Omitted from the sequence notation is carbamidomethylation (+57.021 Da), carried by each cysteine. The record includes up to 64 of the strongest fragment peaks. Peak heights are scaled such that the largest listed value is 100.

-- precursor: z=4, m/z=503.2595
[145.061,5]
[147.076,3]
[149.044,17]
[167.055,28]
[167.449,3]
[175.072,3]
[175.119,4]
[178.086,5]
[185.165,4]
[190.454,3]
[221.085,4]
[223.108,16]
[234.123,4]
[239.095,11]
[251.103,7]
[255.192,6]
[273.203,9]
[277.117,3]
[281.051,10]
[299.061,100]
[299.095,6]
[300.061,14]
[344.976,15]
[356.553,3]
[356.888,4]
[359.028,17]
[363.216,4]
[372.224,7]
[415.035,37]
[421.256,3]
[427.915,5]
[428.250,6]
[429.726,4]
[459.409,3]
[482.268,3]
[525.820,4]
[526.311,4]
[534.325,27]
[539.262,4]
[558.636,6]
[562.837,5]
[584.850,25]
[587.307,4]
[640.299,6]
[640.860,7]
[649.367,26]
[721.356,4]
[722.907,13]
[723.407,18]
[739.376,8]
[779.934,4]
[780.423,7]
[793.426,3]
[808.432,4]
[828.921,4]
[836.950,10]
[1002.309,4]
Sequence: YSSGGNFETPSKRAPAKGR, 0.99
Formula: C86H136N28O28; Precursor mass error: +0.5 ppm; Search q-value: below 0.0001; Protein: Occludin (OCLN, Q16625); Location: 368-386; Neutral mass: 2009.009 Da; Order taken from the database: Y1-S2, P10-G18
Interpreted peaks:
  534.325 y10++
  649.367 y12++
  584.850 y11++
  723.407 y13++ iso1
  223.108 a2+
  722.907 y13++
  836.950 y16++
  640.860 y12-NH3++
  251.103 b2+
  175.119 y1+
  525.820 y10-NH3++
  587.307 y17+++
  808.432 y15++
  779.934 y14++
  482.268 y13+++
  356.553 y10+++

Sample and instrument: Species listed for the study: Homo sapiens and Mus musculus. enzyme=trypsin. Recorded on Q Exactive.